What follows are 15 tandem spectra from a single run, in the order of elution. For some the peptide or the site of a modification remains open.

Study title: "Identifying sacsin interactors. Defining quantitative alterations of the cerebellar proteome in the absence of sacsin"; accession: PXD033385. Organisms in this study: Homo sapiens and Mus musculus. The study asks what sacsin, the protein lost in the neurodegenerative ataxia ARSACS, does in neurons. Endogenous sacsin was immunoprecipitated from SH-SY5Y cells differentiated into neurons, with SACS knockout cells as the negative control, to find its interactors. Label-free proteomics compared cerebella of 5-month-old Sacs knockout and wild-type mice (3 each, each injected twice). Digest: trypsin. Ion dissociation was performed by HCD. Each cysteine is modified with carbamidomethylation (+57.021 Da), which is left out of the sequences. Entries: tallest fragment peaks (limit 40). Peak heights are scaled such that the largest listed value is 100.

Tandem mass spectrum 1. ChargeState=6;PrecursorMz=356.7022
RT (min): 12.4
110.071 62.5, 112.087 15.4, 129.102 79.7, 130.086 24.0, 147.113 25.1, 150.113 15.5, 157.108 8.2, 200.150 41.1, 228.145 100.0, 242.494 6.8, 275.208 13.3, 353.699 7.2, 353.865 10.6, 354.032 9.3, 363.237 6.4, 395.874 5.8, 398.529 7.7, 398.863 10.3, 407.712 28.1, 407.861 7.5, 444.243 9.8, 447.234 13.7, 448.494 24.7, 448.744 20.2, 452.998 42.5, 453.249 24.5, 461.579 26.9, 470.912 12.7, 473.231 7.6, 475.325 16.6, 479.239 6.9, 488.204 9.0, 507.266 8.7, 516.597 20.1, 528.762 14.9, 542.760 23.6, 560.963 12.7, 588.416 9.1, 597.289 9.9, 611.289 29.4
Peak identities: none made
Rank 1: unidentified
Neutral mass: 2134.170 Da

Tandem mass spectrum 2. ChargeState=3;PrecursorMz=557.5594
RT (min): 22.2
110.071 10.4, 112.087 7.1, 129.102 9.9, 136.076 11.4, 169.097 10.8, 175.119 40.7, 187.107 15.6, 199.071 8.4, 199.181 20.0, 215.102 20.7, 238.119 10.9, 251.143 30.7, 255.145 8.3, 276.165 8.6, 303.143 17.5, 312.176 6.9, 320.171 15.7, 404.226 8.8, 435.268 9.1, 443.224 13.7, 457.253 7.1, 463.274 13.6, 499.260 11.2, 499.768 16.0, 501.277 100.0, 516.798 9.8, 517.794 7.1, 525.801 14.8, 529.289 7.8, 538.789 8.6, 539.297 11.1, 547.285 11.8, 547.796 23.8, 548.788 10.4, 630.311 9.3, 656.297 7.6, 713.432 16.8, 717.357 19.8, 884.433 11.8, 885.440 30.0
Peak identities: none made
Rank 1: no peptide assigned
Neutral mass: 1669.656 Da

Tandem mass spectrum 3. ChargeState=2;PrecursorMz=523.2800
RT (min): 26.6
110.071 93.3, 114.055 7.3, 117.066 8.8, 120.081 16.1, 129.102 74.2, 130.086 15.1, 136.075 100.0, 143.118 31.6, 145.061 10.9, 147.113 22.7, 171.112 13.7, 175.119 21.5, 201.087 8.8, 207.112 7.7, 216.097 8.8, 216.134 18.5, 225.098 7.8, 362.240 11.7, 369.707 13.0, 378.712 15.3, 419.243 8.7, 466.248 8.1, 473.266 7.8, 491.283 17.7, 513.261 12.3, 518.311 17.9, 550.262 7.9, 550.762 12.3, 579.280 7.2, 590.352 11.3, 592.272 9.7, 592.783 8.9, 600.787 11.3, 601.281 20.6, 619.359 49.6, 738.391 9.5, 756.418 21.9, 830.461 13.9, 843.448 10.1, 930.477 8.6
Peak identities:
147.113  y1 +K
830.461  y7
216.097  b2 +SQ
129.102  y1-18
130.086  y1-17
Rank 1: SQELDVQVK
Match probability: 0.40
Neutral mass: 1044.545 Da

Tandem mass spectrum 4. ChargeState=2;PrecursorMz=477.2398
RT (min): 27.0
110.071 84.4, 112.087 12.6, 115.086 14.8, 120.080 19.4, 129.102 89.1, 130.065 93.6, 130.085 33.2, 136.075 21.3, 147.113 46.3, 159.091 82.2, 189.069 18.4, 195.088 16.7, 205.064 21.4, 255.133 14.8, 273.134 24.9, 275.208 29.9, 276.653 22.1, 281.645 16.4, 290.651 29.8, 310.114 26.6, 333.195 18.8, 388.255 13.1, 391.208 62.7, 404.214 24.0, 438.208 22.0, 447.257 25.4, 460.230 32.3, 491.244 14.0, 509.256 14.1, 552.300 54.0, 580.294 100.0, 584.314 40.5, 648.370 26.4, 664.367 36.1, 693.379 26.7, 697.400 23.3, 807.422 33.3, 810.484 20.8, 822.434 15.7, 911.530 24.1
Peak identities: none made
Rank 1: no reliable match
Neutral mass: 952.465 Da
Seems to contain ions of: HRGASAINWTLIHGDKK [z=4] - y1 147.113, y2 275.208, y4 447.257, b5 509.256, b6 580.294, y5 584.314, b7 693.379, y6 697.400, b8 807.422, y7 810.484, y8 911.530

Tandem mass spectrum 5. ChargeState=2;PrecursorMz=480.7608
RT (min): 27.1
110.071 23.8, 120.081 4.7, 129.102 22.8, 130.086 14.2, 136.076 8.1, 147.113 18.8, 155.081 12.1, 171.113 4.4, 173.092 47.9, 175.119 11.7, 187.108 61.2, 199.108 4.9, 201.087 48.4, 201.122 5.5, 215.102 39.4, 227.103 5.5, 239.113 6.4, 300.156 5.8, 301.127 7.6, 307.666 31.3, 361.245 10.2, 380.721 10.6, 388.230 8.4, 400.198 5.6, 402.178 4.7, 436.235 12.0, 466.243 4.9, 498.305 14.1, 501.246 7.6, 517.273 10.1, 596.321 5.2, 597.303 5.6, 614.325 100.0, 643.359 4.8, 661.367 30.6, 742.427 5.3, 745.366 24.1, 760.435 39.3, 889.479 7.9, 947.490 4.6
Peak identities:
147.113  y1 +K
760.435  y6
380.721  y6^2+
889.479  y7 +E
201.087  b2 +AE
129.102  y1-18
130.086  y1-17
742.427  y6-18
436.235  y7-18^2+
173.092  a2
501.246  int(ERQS)
Rank 1: AERQSELK
Match probability: 0.25
Runners-up: AEAKVWEK (0.15)
More than one sequence is compatible with the scan.
Neutral mass: 959.507 Da
Looks chimeric with: DVMPEVNR [z=2] - y1 175.119, b2 215.102, y3 388.230, y4 517.273, y5 614.325, y6 745.366

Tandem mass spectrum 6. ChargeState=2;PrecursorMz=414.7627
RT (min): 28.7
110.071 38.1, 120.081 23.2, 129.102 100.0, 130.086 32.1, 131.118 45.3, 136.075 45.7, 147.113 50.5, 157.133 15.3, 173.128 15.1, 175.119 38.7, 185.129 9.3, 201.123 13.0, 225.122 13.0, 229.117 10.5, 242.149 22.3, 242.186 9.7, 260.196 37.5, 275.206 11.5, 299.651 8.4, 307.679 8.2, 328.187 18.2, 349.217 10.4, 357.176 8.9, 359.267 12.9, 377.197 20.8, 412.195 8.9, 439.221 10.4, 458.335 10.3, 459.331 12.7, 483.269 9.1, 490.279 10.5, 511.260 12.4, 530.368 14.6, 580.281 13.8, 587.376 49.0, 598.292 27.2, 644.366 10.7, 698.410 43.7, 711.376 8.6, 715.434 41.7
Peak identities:
147.113  y1 +K
260.196  y2 +L
359.267  y3 +V
458.335  y4 +V
587.376  y5 +E
715.434  y6 +Q
242.149  b2 +LQ
129.102  y1-18
130.086  y1-17
242.186  y2-18
698.410  y6-17
349.217  y6-18^2+
225.122  b2-17
328.187  int(EVV)
357.176  int(QEV)
Rank 1: LQEVVLK
Match probability: 0.98
Modifications: none
Calculated mass: 827.5117 Da
Intensity explained: 51%
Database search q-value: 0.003
Protein's organism: Mus musculus
Neutral mass: 827.511 Da

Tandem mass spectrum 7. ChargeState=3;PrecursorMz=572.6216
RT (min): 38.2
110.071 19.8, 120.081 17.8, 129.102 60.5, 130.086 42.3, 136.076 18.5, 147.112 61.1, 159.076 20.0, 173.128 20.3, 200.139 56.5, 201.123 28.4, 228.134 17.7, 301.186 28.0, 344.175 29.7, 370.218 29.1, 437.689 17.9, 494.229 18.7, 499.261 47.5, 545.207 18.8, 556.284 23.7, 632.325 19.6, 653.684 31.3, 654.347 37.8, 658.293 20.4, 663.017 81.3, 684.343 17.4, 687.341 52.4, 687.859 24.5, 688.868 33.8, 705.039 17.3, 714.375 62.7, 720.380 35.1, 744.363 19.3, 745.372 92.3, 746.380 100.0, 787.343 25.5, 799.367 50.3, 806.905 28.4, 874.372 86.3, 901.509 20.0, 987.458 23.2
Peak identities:
687.341  y7
344.175  y7^2+
799.367  y8-17
Rank 1: VSASNILGTGEPSGPSSR
Match probability: 0.55
Neutral mass: 1714.843 Da

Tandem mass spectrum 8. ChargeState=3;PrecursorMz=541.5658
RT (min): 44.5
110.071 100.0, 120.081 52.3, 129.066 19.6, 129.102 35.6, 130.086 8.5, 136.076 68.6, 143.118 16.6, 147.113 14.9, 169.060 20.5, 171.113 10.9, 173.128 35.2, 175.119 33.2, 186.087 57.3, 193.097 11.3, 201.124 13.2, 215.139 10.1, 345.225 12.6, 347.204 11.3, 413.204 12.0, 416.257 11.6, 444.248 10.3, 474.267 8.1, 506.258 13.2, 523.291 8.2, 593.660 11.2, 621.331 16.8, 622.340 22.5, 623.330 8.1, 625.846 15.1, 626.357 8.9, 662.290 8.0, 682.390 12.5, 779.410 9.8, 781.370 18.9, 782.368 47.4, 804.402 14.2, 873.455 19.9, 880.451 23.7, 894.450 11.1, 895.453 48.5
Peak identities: none made
Rank 1: unidentified
Neutral mass: 1621.676 Da
Seems to contain ions of: GQLCFEGLR [z=2] - y1 175.119, b2 186.087, y3 345.225, y4 474.267, y5 621.331, y6 781.370, y7 894.450

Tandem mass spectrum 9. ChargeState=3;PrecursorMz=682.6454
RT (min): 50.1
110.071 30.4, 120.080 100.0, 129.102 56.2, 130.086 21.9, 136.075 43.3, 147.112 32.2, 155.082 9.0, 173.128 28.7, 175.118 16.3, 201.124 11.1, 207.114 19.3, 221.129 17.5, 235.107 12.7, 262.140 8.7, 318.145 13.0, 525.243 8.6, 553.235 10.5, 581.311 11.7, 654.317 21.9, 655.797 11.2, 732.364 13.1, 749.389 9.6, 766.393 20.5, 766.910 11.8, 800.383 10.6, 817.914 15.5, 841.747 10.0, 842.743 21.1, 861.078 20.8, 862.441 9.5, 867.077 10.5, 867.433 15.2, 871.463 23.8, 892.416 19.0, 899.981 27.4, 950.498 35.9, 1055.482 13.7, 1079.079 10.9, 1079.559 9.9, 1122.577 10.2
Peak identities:
147.112  y1 +K
262.140  y2 +D
732.364  y6
892.416  y7 +C
1055.482  y8 +Y
655.797  y11^2+ +PGT
129.102  y1-18
130.086  y1-17
120.080  imm. F
136.075  imm. Y
Rank 1: FKDDVMPGTYCEIDLDK
Match probability: 0.90
Modifications: only the fixed ones
Calculated mass: 2044.9122 Da
Intensity explained: 40%
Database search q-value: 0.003
Protein's organism: Mus musculus
Neutral mass: 2044.914 Da

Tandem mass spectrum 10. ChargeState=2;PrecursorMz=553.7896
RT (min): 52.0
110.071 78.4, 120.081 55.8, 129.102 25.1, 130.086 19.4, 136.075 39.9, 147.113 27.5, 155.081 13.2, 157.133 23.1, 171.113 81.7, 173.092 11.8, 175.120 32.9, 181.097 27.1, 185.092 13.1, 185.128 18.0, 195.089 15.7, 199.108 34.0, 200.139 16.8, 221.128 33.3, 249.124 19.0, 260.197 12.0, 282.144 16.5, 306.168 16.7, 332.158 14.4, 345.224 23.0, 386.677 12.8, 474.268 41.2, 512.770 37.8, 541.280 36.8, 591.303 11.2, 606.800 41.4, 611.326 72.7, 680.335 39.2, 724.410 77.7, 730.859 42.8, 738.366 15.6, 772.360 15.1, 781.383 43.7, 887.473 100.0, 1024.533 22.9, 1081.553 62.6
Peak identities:
147.113  y1 +K
171.113  b2 +LG
129.102  y1-18
130.086  y1-17
Rank 1: LGSVSASDKDK
Match probability: 0.25
Runners-up: TPPMFLCIK (0.15)
More than one sequence is compatible with the scan.
Neutral mass: 1105.565 Da

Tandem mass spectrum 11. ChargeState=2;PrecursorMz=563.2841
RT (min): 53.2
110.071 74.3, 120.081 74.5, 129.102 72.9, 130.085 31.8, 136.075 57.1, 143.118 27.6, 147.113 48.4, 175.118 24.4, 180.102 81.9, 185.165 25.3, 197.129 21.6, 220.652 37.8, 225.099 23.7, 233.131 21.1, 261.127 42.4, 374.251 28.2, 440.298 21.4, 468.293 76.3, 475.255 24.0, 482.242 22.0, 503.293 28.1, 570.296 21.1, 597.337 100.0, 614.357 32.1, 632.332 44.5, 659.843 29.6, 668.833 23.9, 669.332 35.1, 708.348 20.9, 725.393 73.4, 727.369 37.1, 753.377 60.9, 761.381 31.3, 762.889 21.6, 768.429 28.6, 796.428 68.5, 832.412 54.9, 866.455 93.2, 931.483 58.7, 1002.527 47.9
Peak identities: none made
Rank 1: unassigned
Neutral mass: 1124.554 Da

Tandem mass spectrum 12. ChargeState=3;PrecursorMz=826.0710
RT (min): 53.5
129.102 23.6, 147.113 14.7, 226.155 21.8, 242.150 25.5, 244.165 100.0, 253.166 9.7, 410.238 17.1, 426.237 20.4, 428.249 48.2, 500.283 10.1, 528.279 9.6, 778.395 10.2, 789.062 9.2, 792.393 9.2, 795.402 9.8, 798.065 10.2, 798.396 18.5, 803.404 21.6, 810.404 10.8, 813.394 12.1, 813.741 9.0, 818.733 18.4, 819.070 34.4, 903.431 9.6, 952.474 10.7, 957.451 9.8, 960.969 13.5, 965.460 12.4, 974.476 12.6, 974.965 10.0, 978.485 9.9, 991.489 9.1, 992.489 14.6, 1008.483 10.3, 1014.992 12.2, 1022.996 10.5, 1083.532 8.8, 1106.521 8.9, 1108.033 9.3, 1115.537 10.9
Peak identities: none made
Rank 1: no confident match
Neutral mass: 2475.191 Da

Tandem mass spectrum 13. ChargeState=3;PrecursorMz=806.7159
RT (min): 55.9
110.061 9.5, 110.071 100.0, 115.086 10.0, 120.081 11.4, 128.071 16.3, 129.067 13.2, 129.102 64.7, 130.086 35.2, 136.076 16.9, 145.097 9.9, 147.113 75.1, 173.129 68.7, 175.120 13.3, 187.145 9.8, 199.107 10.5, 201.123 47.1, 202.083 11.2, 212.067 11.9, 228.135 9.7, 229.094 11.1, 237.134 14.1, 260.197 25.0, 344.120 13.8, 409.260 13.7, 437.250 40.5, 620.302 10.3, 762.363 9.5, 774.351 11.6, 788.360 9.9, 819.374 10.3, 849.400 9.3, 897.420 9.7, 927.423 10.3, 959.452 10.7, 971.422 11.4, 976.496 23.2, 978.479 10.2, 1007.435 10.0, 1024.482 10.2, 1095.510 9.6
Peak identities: none made
Rank 1: unknown
Neutral mass: 2417.126 Da

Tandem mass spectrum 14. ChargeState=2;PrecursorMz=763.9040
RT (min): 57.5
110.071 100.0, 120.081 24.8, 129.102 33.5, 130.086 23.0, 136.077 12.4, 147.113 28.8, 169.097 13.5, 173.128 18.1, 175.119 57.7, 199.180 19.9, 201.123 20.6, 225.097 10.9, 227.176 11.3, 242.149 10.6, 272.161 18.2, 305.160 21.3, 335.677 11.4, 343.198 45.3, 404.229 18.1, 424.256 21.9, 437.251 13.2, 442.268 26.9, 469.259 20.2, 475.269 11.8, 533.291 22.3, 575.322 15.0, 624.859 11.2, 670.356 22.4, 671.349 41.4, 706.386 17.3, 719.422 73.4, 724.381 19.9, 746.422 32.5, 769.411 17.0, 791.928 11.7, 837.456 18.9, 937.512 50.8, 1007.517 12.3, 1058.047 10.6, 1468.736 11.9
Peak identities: none made
Rank 1: unidentified
Neutral mass: 1525.793 Da
Seems to contain ions of: LLSHCLLVTLASHHPADFTPAVHASLDK [z=4] - y1 147.113, b2 227.176, y5 533.291, y6 670.356, b6 724.381, y9 937.512, y14 1468.736

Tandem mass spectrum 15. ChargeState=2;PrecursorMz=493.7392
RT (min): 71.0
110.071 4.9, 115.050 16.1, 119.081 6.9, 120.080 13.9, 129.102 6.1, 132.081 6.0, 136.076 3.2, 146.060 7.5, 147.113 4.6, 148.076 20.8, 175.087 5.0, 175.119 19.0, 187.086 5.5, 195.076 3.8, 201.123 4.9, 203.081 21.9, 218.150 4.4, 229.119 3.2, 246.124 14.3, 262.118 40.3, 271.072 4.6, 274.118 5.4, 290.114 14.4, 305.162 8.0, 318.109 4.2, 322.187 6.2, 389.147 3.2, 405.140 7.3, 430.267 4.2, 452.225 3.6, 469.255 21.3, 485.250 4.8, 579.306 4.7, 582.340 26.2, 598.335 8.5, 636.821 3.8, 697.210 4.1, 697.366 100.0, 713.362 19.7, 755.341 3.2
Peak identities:
147.113  y1 +K
598.335  y5
713.362  y6 +D
203.081  b2 +MA
274.118  b3 +A
389.147  b4 +D
129.102  y1-18
175.087  a2
246.124  a3
110.071  imm. H
Rank 1: MAADSVHQK
Match probability: 0.40
Neutral mass: 985.464 Da